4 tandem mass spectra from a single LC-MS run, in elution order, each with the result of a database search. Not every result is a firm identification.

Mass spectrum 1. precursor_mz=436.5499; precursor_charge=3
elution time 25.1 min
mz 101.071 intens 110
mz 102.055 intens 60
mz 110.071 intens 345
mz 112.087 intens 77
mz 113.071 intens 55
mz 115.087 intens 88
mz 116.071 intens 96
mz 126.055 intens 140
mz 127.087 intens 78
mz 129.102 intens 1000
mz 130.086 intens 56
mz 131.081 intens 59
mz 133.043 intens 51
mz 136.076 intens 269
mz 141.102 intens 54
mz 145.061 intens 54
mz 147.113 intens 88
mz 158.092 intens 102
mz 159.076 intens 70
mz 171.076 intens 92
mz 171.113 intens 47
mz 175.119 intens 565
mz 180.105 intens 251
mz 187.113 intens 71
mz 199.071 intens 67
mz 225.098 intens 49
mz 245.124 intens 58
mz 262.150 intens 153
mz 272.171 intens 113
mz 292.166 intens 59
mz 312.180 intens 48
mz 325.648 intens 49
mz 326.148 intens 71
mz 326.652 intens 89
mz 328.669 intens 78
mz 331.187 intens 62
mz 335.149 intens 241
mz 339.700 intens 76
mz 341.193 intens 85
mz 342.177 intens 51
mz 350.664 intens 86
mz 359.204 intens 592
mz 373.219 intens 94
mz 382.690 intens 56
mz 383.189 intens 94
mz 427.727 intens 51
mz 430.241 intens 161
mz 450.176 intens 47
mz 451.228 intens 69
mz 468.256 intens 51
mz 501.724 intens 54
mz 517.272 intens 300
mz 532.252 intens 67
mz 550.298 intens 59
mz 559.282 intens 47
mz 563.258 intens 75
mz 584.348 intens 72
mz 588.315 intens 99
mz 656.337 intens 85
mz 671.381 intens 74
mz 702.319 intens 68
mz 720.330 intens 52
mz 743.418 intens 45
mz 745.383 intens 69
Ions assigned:
112.09	Imm-R-NH3
127.09	b2-NH3^2+
158.09	y1-NH3
175.12	y1
187.11	y3^2+
373.22	y3
430.24	y4
468.26	b4-CH4SO
517.27	y5
532.25	b4
588.32	y6
656.34	b6-CH4SO
702.32	b6-H2O
720.33	b6
Proposed peptide: IRM[Oxidation]DTSASGPTR
Confidence in the match: 0.99
From protein: BPI fold-containing family B member 1 (BPIFB1, Q8TDL5)
Specificity: one end was not made by the enzyme

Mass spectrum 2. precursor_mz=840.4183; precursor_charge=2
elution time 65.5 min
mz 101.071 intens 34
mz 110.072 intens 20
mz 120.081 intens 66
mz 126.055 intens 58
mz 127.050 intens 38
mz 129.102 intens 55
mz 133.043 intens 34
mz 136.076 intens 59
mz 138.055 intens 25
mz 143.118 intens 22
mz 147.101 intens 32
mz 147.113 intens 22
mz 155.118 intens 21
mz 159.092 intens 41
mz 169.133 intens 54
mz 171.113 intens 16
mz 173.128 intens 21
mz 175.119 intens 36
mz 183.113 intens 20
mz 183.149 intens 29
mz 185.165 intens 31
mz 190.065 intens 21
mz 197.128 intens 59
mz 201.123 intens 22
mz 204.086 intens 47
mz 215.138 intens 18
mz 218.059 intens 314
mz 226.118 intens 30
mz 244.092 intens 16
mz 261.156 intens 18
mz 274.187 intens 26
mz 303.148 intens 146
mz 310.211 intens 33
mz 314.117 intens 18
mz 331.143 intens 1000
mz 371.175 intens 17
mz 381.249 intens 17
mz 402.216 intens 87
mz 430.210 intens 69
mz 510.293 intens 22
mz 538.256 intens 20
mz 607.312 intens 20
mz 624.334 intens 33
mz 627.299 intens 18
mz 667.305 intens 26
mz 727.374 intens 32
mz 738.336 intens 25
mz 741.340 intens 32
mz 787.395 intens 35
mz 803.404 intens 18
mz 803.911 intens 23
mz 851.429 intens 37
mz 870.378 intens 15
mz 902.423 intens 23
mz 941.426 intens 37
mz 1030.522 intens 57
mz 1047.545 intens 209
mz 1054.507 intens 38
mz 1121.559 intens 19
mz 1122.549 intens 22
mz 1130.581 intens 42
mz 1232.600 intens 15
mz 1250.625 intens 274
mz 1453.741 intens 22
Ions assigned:
129.10	y1-H2O
133.04	a1
136.08	Imm-Y
143.12	GL-CO internal
147.11	y1
169.13	VP-CO internal
171.11	GL internal
190.07	a2
197.13	VP internal
218.06	b2
244.09	EN internal
303.15	a3
310.21	LVP internal
331.14	b3
381.25	PVLA internal
402.22	a4
430.21	b4
510.29	PVLAE internal
624.33	PVLAEN internal
627.30	y3
741.34	y4
870.38	y5
941.43	y6
1054.51	y7
1250.63	y9
Proposed peptide: C[Carbamidomethyl]GLVPVLAENYN[HexNAc]K
Confidence in the match: 0.40
Close rivals: C[Carbamidomethyl]GLVPVLAEN[HexNAc]YNK, 0.30

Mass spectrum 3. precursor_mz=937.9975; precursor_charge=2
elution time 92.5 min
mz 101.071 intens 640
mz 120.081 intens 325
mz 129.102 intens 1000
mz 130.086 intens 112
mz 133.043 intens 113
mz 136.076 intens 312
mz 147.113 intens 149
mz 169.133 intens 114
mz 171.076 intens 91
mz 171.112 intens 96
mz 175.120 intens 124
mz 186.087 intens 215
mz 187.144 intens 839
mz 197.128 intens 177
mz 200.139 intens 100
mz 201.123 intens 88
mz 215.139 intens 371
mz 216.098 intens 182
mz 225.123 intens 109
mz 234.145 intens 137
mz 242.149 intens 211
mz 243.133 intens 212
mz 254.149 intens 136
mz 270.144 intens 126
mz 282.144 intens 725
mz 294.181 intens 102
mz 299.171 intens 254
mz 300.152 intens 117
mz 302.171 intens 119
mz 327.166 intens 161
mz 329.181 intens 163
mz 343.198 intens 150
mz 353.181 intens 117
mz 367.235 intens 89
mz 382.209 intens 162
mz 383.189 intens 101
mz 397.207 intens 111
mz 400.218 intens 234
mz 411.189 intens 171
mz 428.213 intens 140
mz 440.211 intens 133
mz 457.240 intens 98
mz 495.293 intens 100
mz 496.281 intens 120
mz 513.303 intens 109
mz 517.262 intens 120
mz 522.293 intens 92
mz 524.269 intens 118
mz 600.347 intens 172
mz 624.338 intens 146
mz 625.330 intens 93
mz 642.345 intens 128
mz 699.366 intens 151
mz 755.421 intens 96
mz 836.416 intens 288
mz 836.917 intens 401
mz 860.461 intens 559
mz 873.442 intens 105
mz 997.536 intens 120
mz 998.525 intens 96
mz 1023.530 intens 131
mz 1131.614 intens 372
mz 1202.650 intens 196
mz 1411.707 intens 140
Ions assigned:
101.07	Imm-Q
129.10	y1-H2O
130.09	y1-NH3
147.11	y1
187.14	a2
197.13	b2-H2O
215.14	b2
299.17	LQG internal
329.18	LQS internal
343.20	b3
382.21	b4-H2O
383.19	b4-NH3
400.22	b4
428.21	E[Carbamidomethyl]LQ internal
457.24	LQSQ internal
495.29	b5-H2O
513.30	b5
624.34	b6-H2O
642.35	b6
Proposed peptide: TLQGLEIE[Carbamidomethyl]LQSQLSMK
Confidence in the match: 0.20
Close rivals: TLQGLEIELQSQLSM[Carbamidomethyl]K, 0.10; TIQGLEIE[Carbamidomethyl]LQSQLSMK, 0.05

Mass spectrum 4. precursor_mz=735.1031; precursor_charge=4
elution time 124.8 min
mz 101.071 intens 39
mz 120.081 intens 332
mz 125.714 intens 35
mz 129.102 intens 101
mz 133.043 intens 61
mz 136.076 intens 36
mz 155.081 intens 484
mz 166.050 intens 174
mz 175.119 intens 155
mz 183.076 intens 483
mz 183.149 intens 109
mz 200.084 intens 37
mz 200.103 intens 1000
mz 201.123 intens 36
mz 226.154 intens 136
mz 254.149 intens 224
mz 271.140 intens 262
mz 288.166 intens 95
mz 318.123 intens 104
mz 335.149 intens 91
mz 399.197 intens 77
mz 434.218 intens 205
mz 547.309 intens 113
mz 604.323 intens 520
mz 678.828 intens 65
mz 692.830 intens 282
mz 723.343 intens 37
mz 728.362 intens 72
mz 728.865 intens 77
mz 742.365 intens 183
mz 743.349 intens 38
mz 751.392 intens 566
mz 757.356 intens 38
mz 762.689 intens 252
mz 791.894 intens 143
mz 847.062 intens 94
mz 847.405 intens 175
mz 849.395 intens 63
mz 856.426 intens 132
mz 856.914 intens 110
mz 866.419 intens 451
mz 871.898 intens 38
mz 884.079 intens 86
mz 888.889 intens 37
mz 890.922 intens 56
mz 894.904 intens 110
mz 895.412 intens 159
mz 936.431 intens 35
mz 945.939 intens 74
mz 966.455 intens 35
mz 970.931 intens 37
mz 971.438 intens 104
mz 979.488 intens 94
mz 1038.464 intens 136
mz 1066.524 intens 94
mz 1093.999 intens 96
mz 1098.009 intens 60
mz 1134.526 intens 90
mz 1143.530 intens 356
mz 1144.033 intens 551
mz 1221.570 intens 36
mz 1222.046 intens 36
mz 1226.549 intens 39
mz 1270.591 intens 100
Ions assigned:
101.07	Imm-Q
120.08	Imm-F
133.04	Imm-C(cam)
155.08	PG internal
175.12	y1
183.08	b2-NH3
200.10	b2
201.12	SL internal
254.15	PGV internal
271.14	b3
318.12	y2-NH3
335.15	y2
399.20	b4
434.22	y3
604.32	y5
751.39	y6
849.40	y7-NH3
866.42	y7
1038.46	y18^2+
1066.52	y9
1134.53	y20-H2O^2+
1143.53	y20^2+
1144.03	y20^2+ iso1
1221.57	y22^2+
Proposed peptide: AQAQPGVPLGELGQVVEC[Carbamidomethyl]SLDFGLVC[Carbamidomethyl]R plus a calcium ion in place of two protons (+37.947 Da), site not determined
Confidence in the match: 0.90
From protein: Mucin-5B (MUC5B, Q9HC84)

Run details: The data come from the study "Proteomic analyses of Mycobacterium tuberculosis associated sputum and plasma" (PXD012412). Species in the dataset: Mycobacterium tuberculosis and Homo sapiens. Sample details: extract: FASP tryptic digest. The peptides come from proteins digested with trypsin. For these measurements the instrument was Q Exactive and fragmentation was done by HCD.